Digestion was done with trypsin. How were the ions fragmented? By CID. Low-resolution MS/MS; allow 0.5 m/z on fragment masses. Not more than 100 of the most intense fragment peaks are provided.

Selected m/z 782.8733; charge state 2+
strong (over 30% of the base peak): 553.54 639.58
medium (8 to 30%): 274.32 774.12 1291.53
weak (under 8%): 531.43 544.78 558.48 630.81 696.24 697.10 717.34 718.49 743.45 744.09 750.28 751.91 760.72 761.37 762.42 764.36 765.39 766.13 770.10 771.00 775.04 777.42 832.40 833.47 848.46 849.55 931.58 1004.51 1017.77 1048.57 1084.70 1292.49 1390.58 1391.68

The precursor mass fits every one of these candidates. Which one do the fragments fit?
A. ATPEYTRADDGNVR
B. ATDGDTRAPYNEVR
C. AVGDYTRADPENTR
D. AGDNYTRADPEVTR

Final answer: B, ATDGDTRAPYNEVR. Per candidate, the matched b and y ions number 5 for A, 12 for B, 2 for C and 5 for D.

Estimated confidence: 99%
Fragment ions: 274.32 y2+ | 777.42 y6+ | 848.46 y7+ | 1004.51 y8+ | 553.54 y9++ | 639.58 y11++ | 697.10 y12++ | 717.34 b7+ | 1291.53 b12+ | 1390.58 b13+ | 774.12 parent-H2O++ | 718.49 b7+ iso1 | 849.55 y7+ iso1 | 1292.49 b12+ iso1 | 1391.68 b13+ iso1